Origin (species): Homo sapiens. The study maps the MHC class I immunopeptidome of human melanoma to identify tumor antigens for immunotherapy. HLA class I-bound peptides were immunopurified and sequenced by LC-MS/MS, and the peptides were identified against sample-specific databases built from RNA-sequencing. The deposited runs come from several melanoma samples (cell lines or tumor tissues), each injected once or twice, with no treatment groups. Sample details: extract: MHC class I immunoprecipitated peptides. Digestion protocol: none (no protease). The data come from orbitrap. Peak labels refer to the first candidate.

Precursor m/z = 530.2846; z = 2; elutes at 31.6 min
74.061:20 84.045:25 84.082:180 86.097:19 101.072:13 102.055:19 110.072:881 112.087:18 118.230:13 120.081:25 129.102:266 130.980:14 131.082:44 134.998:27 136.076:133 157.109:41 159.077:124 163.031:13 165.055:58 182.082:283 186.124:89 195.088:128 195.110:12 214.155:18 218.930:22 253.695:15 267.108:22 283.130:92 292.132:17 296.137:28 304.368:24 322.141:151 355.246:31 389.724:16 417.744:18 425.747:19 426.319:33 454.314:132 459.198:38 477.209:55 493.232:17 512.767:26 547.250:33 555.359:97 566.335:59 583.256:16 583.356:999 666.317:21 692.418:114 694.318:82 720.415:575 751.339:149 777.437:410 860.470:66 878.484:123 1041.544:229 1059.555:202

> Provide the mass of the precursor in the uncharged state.
1058.555 Da, where the mass equals 2 times (m/z − 1.00728).

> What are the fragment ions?
* 74.061 = imm. T
* 84.045 = imm. E-H2O
* 102.055 = imm. E
* 110.072 = imm. H
* 112.087 = imm. R-NH3
* 131.082 = internal GT-CO
* 136.076 = imm. Y
* 159.077 = internal GT
* 182.082 = y1
* 195.088 = internal HG
* 267.108 = internal EH
* 283.130 = y2
* 296.137 = internal HGT
* 322.141 = y3-H2O
* 355.246 = b3
* 426.319 = a4
* 454.314 = b4
* 459.198 = y4-H2O
* 477.209 = y4
* 555.359 = a5
* 566.335 = b5-NH3
* 583.356 = b5
* 692.418 = a6
* 720.415 = b6
* 777.437 = b7
* 860.470 = b8-H2O
* 878.484 = b8
* 1059.555 = prec

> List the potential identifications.
RVVVEHGTY
Probability correct: 0.99
Other candidates: none close